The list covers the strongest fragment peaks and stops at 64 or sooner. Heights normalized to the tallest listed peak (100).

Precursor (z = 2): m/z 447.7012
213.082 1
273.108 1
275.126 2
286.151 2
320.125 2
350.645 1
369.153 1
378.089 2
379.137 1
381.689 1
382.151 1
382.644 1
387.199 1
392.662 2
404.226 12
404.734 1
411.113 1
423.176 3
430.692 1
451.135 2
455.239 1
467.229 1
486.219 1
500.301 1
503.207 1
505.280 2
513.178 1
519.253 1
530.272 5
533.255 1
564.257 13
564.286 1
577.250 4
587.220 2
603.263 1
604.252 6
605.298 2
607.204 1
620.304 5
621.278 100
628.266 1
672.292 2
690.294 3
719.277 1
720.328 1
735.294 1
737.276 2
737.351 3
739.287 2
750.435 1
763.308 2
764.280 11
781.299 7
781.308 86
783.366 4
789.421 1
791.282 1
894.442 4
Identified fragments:
  404.23 y3
  564.26 y4
  621.28 y5
  781.31 y6
  286.15 y2-NH3
  387.20 y3-NH3
  603.26 y5-H2O
  604.25 y5-NH3
  763.31 y6-H2O
  764.28 y6-NH3
  382.15 y6-H2O(2+)
  382.64 y6-NH3(2+)
  378.09 int C[+57.0215]GC[+57.0215]
Match: LC[+57.0215]GC[+57.0215]TQR
Assignment confidence: 0.99
Other possibilities: none in contention
Modifications: carbamidomethylation on C2 and carbamidomethylation on C4 | Calculated mass: 893.3848 Da | Error: +3.5 ppm | Explained intensity: 73% | Backbone bonds with an ion: 4 of 6 | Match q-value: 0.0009 | Precursor neutral mass: 893.388 Da

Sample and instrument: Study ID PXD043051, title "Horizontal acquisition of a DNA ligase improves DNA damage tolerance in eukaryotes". Biological source: Adineta vaga. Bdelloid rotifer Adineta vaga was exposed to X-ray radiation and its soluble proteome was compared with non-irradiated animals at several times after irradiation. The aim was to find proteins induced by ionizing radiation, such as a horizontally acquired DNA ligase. Experimental condition: material: whole animal soluble protein extract. Digestion was done with trypsin. Instrument | timsTOF Pro.